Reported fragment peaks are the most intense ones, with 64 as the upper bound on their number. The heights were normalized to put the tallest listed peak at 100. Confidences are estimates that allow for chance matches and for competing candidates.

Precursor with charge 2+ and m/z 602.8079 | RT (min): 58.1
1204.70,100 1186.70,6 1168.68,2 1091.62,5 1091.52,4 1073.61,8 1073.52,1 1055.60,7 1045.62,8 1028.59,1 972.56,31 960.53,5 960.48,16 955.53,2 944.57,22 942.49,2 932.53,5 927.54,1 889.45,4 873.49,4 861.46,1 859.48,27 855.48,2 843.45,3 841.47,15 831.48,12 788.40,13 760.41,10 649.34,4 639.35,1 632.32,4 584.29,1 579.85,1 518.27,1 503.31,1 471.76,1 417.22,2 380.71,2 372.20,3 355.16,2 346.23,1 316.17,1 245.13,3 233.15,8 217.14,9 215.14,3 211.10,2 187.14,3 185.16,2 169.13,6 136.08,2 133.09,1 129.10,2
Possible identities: {"IMATPEQVGKM": "good"}
Error: +1.7 ppm | Bonds covered: 4 of 10 | Order not shown by the fragments: P5-M11
Interpreted peaks: y(7) = 788.40; y(8) +T = 889.45; y(9) +A = 960.48; y(10) +M = 1091.52; b(2) +IM = 245.13; b(3) +A = 316.17; b(4) +T = 417.22; y(10)-H2O = 1073.52; a(2) = 217.14
Probable co-eluting peptide: RPYTNKVITL/2 at m/z 602.86, with y(2) = 233.15; y(3) = 346.23; b(4) = 518.27; b(5) = 632.32; b(6) = 760.41; b(7) = 859.48; b(8) = 972.56; b(9) = 1073.61

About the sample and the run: The sample was sourced from Homo sapiens. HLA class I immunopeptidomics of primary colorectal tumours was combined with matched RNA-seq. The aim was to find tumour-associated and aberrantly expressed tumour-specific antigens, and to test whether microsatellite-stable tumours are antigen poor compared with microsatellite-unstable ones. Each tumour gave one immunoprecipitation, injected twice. Recorded for this sample: material: primary tumor tissue (colon); clinical group: colorectal adenocarcinoma; extract: HLA class I peptides (W6/32 immunoprecipitation). These peptides were analyzed without prior protease digestion. Tandem mass spectra were obtained on Orbitrap Ascend.